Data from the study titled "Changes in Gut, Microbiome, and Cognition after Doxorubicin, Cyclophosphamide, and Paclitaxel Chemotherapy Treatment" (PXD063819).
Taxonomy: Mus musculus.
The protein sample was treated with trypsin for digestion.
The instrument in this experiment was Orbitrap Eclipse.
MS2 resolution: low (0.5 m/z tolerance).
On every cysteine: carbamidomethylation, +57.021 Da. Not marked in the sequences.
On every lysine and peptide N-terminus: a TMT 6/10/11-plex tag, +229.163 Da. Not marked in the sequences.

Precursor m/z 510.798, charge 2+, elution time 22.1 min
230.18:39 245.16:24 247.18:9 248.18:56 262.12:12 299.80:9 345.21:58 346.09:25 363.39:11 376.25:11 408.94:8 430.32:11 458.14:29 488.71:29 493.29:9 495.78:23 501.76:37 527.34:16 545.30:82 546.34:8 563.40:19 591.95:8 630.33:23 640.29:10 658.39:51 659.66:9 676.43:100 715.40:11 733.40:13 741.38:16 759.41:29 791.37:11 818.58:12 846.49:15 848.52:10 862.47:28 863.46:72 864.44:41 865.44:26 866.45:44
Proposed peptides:
1. DLSITSR (0.99)
Modified residues: only the fixed ones | Elemental formula: C40[13C]4H78N11[15N]O15 | Calculated mass: 1019.5814 Da | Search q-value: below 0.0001 | Source protein: MAM and LDL-receptor class A domain-containing protein 1 (Malrd1, A2AJX4) | Measured neutral mass: 1019.581 Da
What each peak is:
676.43  y6
545.30  b3
345.21  b1
658.39  b4
501.76  prec-H2O++
458.14  b2
759.41  b5
245.16  y2-NH3
563.40  y5
741.38  b5-H2O
527.34  b3-H2O
846.49  b6
262.12  y2
430.32  a2
546.34  b3 isotope